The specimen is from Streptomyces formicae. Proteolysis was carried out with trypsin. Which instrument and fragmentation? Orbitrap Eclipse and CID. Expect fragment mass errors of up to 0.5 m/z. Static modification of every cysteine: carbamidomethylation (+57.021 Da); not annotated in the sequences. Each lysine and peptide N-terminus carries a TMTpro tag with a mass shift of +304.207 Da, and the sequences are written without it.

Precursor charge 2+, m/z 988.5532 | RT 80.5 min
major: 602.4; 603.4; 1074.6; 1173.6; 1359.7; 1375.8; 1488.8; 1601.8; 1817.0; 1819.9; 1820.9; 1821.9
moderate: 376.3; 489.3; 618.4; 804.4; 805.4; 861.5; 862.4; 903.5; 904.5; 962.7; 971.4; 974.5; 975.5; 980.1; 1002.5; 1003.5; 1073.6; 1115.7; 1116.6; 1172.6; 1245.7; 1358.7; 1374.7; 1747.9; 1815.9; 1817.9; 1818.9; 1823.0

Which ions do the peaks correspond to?
376.3 → b(1)
489.3 → b(2) or y(4)
602.4 → y(5)
618.4 → b(3)
804.4 → y(7)
861.5 → b(5)
903.5 → y(8)
974.5 → b(6)
975.5 → b(6) M+1
1002.5 → y(9)
1073.6 → b(7)
1115.7 → y(10)
1172.6 → b(8)
1358.7 → y(12)
1374.7 → b(10)

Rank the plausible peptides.
- ALENELVVSDLQVSR (prob. 99%)

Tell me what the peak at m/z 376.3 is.
The peak at m/z 376.3 comes from b(1), that is, the first residue (A), charge 1+.

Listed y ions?
y5, y7, y8, y9, y10 and y12.